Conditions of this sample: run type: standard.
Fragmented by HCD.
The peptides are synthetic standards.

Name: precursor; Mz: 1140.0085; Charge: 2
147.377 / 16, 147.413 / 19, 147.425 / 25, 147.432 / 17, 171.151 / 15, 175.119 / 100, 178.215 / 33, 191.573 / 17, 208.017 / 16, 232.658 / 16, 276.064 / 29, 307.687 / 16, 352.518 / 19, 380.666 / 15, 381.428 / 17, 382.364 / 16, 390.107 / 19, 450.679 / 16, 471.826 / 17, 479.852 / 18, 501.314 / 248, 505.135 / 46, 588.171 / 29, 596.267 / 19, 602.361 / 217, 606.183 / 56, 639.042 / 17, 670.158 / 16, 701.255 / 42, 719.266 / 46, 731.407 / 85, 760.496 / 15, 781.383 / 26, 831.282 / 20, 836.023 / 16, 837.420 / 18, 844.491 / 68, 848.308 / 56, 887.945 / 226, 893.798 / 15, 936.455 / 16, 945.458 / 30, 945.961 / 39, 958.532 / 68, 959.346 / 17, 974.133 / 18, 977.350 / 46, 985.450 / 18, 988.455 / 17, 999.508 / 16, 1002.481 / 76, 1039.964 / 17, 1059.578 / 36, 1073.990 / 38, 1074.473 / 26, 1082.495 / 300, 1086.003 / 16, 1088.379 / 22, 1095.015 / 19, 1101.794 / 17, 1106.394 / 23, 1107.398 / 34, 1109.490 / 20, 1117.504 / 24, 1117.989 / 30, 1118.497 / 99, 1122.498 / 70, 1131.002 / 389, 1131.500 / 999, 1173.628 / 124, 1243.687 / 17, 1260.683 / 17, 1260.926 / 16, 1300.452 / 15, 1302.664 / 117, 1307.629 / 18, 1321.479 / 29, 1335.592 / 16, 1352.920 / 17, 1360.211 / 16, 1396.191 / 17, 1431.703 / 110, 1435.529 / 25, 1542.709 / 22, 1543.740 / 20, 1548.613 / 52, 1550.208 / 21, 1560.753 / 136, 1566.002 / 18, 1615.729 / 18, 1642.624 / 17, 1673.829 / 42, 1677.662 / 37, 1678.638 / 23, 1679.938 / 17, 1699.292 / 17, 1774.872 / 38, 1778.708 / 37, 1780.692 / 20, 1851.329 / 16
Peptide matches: {"DC[+57.0215]NDTLEEENTNLETPTKR": "99%"}
Mods: carbamidomethylation on C2
Error: +0.2 ppm
Matched intensity: 77%
Identified fragments:
m/z 175.12: y1
m/z 276.06: b2
m/z 390.11: b3
m/z 501.31: y4
m/z 505.14: b4
m/z 588.17: b5-18
m/z 602.36: y5
m/z 606.18: b5
m/z 701.26: b6-18
m/z 719.27: b6
m/z 731.41: y6
m/z 831.28: b7-17
m/z 837.42: y14(2+)
m/z 844.49: y7
m/z 848.31: b7
m/z 887.95: y15(2+)
m/z 936.46: y16-18(2+)
m/z 945.46: y16(2+)
m/z 945.96: y16(2+) isotope
m/z 958.53: y8
m/z 959.35: b8-18
m/z 977.35: b8
m/z 1002.48: y17(2+)
m/z 1059.58: y9
m/z 1073.99: y18-17(2+)
m/z 1082.50: y18(2+)
m/z 1088.38: b9-18
m/z 1106.39: b9
m/z 1131.00: precursor-18(2+)
m/z 1131.50: precursor-17(2+)
m/z 1173.63: y10
m/z 1302.66: y11
m/z 1321.48: b11
m/z 1431.70: y12
m/z 1435.53: b12
m/z 1548.61: b13
m/z 1560.75: y13
m/z 1673.83: y14
m/z 1677.66: b14
m/z 1774.87: y15
m/z 1778.71: b15